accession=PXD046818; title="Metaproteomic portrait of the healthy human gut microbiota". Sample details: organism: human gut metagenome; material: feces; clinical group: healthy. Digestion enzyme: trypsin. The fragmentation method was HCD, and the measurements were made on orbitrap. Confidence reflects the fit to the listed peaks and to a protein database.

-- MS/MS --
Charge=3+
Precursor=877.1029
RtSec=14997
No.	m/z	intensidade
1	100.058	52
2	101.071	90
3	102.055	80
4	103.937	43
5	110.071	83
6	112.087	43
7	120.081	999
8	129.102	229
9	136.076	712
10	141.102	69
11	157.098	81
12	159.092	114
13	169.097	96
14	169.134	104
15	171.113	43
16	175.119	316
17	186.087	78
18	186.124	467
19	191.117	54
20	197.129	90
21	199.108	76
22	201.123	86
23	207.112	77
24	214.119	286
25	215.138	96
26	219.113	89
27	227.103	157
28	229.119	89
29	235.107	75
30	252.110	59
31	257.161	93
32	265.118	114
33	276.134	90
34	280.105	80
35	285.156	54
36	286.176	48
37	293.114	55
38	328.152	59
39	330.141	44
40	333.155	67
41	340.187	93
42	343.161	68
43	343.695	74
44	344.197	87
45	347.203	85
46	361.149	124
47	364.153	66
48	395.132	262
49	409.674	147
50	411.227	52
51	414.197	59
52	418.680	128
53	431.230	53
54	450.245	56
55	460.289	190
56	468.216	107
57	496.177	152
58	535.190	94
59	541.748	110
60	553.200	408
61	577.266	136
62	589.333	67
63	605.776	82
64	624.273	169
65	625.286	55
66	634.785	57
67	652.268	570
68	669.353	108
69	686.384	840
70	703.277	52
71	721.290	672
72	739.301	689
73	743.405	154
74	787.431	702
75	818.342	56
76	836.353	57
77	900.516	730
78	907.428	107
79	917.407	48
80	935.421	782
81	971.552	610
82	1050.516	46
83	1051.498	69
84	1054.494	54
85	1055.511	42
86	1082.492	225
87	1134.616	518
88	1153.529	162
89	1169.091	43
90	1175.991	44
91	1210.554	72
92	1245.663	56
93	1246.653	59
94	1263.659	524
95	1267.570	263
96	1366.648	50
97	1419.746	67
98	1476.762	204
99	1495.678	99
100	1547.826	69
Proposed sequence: (fo)-NHDTGVSPVFAGGVEYAITPEIATR (0.85); alternatively something else (0.15)
Bond coverage: 22 of 24; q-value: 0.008; Neutral mass: 2628.287 Da
Matched peaks: immonium E (102.055), immonium H (110.071), immonium R-NH3 (112.087), immonium F (120.081), internal GV-CO (129.102), immonium Y (136.076), internal GV (157.098), internal PV-CO (169.134), internal TP-CO (171.113), y1+ (175.119), internal AGG (186.087), internal FA-CO (191.117), internal PV (197.129), internal TP (199.108), internal VE-CO (201.123), internal YA-CO (207.112), internal GGV (214.119), internal IT (215.138), internal FA (219.113), internal PE (227.103), internal VE (229.119), internal YA (235.107), a2+ (252.110), internal EY-CO (265.118), internal FAG (276.134), b2+ (280.105), internal AGGV (285.156), internal AIT (286.176), internal EY (293.114), internal TPE (328.152), internal FAGG (333.155), internal PEI (340.187), internal GGVE (343.161), y6++ (343.695), internal PVF (344.197), y3+ (347.203), b7-H2O++ (361.149), internal EYA (364.153), b3+ (395.132), b8-H2O++ (409.674), internal PEIA (411.227), b8++ (418.680), internal SPVF (431.230), y4+ (460.289), b9++ (468.216), b4+ (496.177), b5-H2O+ (535.190), b10++ (541.748), b5+ (553.200), b11++ (577.266), y5+ (589.333), b12++ (605.776), a6+ (624.273), b13-H2O++ (625.286), b6+ (652.268), y6-NH3+ (669.353), y6+ (686.384), b7-H2O+ (721.290), b7+ (739.301), y7+ (787.431), b8-H2O+ (818.342), b8+ (836.353), y8+ (900.516), a9+ (907.428), b9-H2O+ (917.407), b9+ (935.421), y9+ (971.552), a10+ (1054.494), b10+ (1082.492), y10+ (1134.616), b11+ (1153.529), b12+ (1210.554), y11+ (1263.659), b13+ (1267.570), b14+ (1366.648), y13+ (1419.746), y14+ (1476.762), b15+ (1495.678)